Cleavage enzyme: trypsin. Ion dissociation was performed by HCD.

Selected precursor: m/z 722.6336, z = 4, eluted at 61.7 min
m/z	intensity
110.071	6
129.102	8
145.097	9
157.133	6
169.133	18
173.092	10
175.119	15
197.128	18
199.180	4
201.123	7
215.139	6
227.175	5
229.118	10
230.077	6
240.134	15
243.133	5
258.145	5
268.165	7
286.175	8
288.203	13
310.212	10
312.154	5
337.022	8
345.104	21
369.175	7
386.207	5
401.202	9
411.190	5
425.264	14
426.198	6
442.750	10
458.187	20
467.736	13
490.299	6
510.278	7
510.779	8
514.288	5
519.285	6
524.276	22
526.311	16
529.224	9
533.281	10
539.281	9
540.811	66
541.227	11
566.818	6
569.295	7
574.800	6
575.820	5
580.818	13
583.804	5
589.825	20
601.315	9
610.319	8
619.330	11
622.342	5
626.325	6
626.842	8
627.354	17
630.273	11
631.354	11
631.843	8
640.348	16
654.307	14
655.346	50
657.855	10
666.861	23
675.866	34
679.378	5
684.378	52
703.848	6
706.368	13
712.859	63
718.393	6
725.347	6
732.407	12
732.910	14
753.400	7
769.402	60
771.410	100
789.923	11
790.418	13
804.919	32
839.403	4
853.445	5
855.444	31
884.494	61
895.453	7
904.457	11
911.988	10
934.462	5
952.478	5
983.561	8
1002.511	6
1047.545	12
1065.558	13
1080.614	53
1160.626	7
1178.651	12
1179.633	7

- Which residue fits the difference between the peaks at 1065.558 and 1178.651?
  For a gap of 113.093, the match is leucine or isoleucine (L/I), with residue mass 113.084.

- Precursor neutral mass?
  Result 2886.505 Da; calc: (m/z − 1.00728) × 4.

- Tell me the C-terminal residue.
  It is arginine (R).

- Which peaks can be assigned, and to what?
  y1 +R (175.119) | y2 +I (288.203) | y3 +H (425.264) | y4 +T (526.311) | y5 +T (627.354) | y6 +G (684.378) | y7 +S (771.410) | y7 2+ (386.207) | y8 +L (884.494) | y8 2+ (442.750) | y9 +V (983.561) | y10 +P (1080.614) | y10 2+ (540.811) | y13 2+ +GGD (655.346) | y14 2+ +D (712.859) | y15 2+ +L (769.402) | y16 2+ +A (804.919) | y17 2+ +T (855.444) | y18 2+ +L (911.988) | b2 +EK (258.145) | b8 (952.478) | b9 +L (1065.558) | b9 2+ (533.281) | b10 +L (1178.651) | b10 2+ (589.825) | b11 2+ +T (640.348) | b12 2+ +A (675.866) | b13 2+ +L (732.407) | b14 2+ +D (789.923) | b17 2+ +GGD (904.457) | b19 2+ +PV (1002.511) | y7-H2O (753.400) | y14-H2O 2+ (703.848) | b2-H2O (240.134) | b3-H2O (369.175) | b5-H2O (569.295) | b7-H2O 2+ (411.190) | b8-H2O (934.462) | b8-H2O 2+ (467.736) | b9-H2O (1047.545) | b9-H2O 2+ (524.276) | b10-H2O (1160.626) | b10-H2O 2+ (580.818) | b12-H2O 2+ (666.861) | b17-H2O 2+ (895.453) | internal TA-CO (145.097) | internal PV-CO (169.133) | internal TA (173.092) | internal PV (197.128) | internal LL-CO (199.180) | internal TV (201.123) | internal LT (215.139) | internal LL (227.175) | internal DL (229.118) | internal DGG (230.077) | internal LTA-H2O (268.165) | internal LTA (286.175) | internal PVL (310.212) | internal DPV (312.154) | internal DGGD (345.104) | internal TALD (401.202) | imm H (110.071) | b13 2+ isotope (732.910) | b14 2+ isotope (790.418)

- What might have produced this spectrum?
  EKETVHDLLLTALDGGDPVLSGTTHIR
Certainty: firm, 99%

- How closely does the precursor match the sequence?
  The mass error is -1.2 ppm, as the calculated m/z is 722.6345.